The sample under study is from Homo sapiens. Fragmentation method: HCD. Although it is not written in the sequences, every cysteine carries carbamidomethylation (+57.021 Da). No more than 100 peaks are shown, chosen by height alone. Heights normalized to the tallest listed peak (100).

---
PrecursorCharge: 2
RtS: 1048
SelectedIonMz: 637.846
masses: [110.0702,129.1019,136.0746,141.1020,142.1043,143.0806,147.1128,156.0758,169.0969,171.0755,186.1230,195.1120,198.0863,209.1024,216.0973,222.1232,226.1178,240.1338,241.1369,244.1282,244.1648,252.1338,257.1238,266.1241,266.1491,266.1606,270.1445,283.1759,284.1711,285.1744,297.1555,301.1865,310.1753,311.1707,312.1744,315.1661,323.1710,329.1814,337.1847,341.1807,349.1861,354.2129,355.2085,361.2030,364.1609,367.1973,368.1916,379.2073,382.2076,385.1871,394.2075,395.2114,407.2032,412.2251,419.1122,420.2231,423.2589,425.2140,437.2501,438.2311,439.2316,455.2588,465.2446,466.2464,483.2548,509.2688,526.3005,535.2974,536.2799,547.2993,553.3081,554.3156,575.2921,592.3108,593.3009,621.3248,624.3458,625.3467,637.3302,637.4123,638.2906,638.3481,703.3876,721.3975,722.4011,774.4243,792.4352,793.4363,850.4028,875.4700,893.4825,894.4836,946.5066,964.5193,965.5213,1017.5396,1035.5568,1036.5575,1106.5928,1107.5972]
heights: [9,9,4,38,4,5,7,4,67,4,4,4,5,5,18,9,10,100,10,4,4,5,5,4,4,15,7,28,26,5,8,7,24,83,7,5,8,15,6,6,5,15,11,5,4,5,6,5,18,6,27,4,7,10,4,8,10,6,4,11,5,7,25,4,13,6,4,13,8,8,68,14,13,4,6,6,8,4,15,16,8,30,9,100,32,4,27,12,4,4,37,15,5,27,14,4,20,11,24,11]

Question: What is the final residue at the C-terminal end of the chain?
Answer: Lysine, written K.

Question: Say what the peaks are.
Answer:
- y1 +K, 147.1128
- y2 +H, 284.1711
- y3 +A, 355.2085
- y5 +PT, 553.3081
- y6 +A, 624.3458
- y7 +P, 721.3975
- y7++, 361.2030
- y8 +A, 792.4352
- y9 +T, 893.4825
- y10 +A, 964.5193
- y11 +A, 1035.5568
- y12 +A, 1106.5928
- b2 +AP, 169.0969
- b3 +A, 240.1338
- b4 +A, 311.1707
- b5 +A, 382.2076
- b6 +T, 483.2548
- y1-H2O, 129.1019
- y2-H2O, 266.1606
- y5-H2O, 535.2974
- y7-H2O, 703.3876
- y8-H2O, 774.4243
- y9-H2O, 875.4700
- y10-H2O, 946.5066
- y11-H2O, 1017.5396
- b3-H2O, 222.1232
- b6-H2O, 465.2446
- b7-H2O, 536.2799
- a2, 141.1020
- a4, 283.1759
- a5, 354.2129
- a6, 455.2588
- internal AA, 143.0806
- internal AH, 209.1024
- internal AAT-H2O, 226.1178
- internal AAT, 244.1282
- internal TAP-H2O, 252.1338
- internal PAP, 266.1491
- internal TAP, 270.1445
- internal AAAT, 315.1661
- internal APAP, 337.1847
- internal ATAP, 341.1807
- internal PAPT, 367.1973
- internal PTAH, 407.2032
- internal PAPTA, 438.2311
- internal PAPTAH, 575.2921
- H immonium, 110.0702
- a2 isotope, 142.1043
- b3 isotope, 241.1369
- y2 isotope, 285.1744
- b4 isotope, 312.1744
- internal PAPTA isotope, 439.2316
- b6-H2O isotope, 466.2464
- y5 isotope, 554.3156
- y6 isotope, 625.3467
- y7 isotope, 722.4011
- y8 isotope, 793.4363
- y9 isotope, 894.4836
- y10 isotope, 965.5213
- y11 isotope, 1036.5575
- y12 isotope, 1107.5972

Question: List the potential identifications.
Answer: APAAATAPAPTAHK [near certain, 99%]

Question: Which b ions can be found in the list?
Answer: b2, b3, b4, b5 and b6.